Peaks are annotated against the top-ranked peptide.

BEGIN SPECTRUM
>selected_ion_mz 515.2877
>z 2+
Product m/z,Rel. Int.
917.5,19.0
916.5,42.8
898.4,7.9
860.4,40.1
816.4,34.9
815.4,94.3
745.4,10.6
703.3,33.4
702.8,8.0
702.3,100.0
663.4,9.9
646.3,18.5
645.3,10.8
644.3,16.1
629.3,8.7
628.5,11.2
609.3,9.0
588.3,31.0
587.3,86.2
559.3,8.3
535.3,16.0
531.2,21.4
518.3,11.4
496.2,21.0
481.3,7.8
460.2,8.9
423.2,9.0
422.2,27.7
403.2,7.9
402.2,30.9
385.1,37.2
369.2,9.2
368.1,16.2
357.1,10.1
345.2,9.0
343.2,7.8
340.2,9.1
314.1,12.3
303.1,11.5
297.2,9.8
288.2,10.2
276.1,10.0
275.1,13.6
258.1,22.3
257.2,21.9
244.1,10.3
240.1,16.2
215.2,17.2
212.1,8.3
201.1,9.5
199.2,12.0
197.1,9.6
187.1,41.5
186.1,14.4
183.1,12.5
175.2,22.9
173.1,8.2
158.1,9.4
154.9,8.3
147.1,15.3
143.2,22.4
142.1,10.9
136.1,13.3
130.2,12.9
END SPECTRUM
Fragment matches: 702.3 [y6] | 815.4 [y7] | 587.3 [y5] | 916.5 [y8] | 187.1 [a2] | 816.4 [y7 iso1] | 588.3 [y5 iso1] | 402.2 [y3] | 175.2 [y1] | 917.5 [y8 iso1] | 215.2 [b2] | 628.5 [b6] | 288.2 [y2] | 197.1 [b2-H2O] | 158.1 [y1-NH3] | 403.2 [y3 iso1] | 898.4 [y8-H2O]
First choice: ITIDGQNLR - confident
Mods: none; Bonds covered: 7 of 8; Residues the ladder does not order: G5-Q6

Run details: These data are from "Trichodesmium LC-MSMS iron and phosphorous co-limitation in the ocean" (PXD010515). Species: Trichodesmium erythraeum IMS101. The sample: strain: IMS101. Digestion: trypsin. For these measurements the instrument was Orbitrap Fusion. Fragment tolerance: 0.5 m/z.